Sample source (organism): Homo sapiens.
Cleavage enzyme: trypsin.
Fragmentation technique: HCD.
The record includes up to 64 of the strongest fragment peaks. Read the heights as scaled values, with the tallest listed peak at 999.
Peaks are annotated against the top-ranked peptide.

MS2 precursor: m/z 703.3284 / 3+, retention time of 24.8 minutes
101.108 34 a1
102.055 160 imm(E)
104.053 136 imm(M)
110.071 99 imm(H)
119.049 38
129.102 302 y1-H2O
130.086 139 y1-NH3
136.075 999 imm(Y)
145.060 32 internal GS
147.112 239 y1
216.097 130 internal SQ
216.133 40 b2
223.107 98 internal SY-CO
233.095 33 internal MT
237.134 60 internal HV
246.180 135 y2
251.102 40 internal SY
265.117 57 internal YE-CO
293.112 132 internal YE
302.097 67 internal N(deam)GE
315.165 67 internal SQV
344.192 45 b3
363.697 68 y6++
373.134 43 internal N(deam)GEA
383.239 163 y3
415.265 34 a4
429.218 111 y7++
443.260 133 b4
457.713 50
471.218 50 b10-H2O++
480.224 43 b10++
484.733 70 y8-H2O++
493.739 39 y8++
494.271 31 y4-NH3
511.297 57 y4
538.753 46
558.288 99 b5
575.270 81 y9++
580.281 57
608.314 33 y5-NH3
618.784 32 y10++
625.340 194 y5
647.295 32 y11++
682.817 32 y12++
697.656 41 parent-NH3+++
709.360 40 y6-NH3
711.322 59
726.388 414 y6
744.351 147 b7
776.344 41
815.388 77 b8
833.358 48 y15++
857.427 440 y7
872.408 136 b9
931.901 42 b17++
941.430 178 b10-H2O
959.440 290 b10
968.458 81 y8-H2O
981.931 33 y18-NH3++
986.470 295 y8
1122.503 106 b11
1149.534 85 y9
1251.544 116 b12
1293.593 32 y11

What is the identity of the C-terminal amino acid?
K, that is, lysine.

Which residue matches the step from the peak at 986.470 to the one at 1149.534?
The distance between the peaks is 163.064, which fits the residue mass of tyrosine (Y), 163.063.

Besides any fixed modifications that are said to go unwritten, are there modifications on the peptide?
Yes. What should be reported: deamidation on N5.

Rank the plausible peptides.
1. KSQVN(deam)GEAGSYEMTNQHVK 0.99

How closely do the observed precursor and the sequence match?
The computed m/z is 703.3286; the error is therefore -0.3 ppm.